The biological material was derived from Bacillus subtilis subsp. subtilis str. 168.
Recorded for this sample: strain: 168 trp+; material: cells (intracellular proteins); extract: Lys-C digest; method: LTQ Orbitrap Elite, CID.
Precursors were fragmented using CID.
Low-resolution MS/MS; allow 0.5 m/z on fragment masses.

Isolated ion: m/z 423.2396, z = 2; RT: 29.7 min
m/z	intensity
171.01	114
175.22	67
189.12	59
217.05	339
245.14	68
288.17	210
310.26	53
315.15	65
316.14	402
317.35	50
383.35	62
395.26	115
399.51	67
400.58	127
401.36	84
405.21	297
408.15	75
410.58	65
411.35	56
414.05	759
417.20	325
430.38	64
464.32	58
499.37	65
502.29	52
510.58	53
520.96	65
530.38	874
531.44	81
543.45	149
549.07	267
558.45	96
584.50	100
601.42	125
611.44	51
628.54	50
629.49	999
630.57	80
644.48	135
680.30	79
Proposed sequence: TDVLEIR - 99%
Modified residues: none
Elemental formula: C36H64N10O13
Precursor error: -0.9 ppm
Explained intensity: 63%
Bonds covered: 5 of 6
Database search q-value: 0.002
Taxon: Bacillus subtilis
Observed mass: 844.465 Da
Assigned peaks: 175.22 -> y1; 417.20 -> y3; 530.38 -> y4; 629.49 -> y5; 217.05 -> b2; 316.14 -> b3; 558.45 -> b5; 611.44 -> y5-H2O; 189.12 -> a2; 288.17 -> y2 or a3; 414.05 -> parent-H2O++; 531.44 -> y4 iso1; 630.57 -> y5 iso1